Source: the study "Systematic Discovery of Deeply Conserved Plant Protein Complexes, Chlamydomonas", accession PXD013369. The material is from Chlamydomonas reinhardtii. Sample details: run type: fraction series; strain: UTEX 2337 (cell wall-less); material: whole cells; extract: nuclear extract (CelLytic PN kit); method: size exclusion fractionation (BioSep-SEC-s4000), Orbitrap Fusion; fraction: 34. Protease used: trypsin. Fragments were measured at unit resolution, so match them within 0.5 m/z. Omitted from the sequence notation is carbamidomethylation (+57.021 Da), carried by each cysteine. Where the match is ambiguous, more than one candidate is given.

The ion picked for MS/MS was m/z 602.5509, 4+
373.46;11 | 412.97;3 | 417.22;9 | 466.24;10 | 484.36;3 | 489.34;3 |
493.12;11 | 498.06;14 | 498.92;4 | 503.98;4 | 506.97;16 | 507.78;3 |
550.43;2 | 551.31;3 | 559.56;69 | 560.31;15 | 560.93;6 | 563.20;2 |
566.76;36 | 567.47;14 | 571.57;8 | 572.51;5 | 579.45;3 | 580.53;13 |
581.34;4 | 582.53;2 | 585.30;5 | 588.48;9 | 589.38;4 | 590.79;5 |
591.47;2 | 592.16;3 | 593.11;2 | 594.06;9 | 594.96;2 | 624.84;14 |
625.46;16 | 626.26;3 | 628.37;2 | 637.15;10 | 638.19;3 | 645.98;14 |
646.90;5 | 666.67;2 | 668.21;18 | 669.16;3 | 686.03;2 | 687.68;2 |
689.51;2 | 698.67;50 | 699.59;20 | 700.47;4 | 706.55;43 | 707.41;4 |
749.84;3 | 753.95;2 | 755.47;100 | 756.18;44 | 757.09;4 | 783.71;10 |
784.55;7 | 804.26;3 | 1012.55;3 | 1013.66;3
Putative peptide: GSFDGHLQGLFMPVNLDHPGLR, probability 0.90
Modified residues: none | Calculated mass: 2406.1903 Da | Intensity explained: 31% | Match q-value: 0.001 | Precursor neutral mass: 2406.174 Da | Residues the ladder does not order: G1-Q8, G9-L10, P13-D17, H18-R22
Fragment assignments: y5 579.45; y11++ 624.84; y11+++ 417.22; y12++ 698.67; y12+++ 466.24; y14++ 783.71; b10 1012.55; b10++ 506.97; b11++ 580.53; b12++ 645.98; y10++ or y15-H2O+++ 559.56; b12-H2O++ or b12-NH3++ 637.15